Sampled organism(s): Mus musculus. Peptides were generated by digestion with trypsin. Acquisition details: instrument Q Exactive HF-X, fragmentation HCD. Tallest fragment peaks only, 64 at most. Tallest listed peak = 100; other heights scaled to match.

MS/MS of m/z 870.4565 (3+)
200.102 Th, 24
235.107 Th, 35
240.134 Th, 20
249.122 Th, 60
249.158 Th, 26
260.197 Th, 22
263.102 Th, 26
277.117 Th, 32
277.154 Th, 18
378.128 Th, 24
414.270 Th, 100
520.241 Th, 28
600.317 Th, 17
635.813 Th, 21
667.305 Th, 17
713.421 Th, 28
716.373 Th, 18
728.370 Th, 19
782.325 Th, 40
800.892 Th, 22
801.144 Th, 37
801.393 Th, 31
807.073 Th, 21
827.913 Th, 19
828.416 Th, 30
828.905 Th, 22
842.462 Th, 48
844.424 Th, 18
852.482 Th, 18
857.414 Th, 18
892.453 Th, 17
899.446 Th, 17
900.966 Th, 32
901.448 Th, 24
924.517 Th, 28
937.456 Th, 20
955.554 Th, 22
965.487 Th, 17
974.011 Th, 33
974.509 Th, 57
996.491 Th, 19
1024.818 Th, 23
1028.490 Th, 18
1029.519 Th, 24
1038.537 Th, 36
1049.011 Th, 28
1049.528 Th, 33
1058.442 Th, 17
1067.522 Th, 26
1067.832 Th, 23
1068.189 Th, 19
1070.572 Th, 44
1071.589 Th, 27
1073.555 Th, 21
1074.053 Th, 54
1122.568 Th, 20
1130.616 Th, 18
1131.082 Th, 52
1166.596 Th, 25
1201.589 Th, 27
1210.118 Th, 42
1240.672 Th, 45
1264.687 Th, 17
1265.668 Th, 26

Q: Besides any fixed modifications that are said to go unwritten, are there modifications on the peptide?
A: Nope.

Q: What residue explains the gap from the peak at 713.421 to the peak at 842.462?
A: The residue matching the gap of 129.041 is glutamate (E), residue mass 129.043.

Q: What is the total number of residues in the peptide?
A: 24 residues long.

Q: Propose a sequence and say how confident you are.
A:
1. LYSVHQEGNKNVGLDIEAEVPAVK (prob. 99%)

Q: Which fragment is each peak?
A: y4 414.270 | y20^2 1074.053 | y8 842.462 | y12 1240.672 | y10 1070.572 | b15^2 13C 828.416 | b19^2 1049.011 | y7 713.421 | a2 249.158 | y9 955.554 | b11^2 635.813 | b15^2 827.913 | b6 728.370 | b9 1028.490 | b2 277.154 | b7 857.414 | b5 600.317

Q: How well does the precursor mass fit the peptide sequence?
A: The deviation from the calculated m/z of 870.4572 is -0.8 ppm.

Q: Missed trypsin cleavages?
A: 1, namely after K10.

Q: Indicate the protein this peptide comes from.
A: T-complex protein 1 subunit theta (Cct8, P42932), residues 467 to 490 (other genes whose proteins hold it: 1).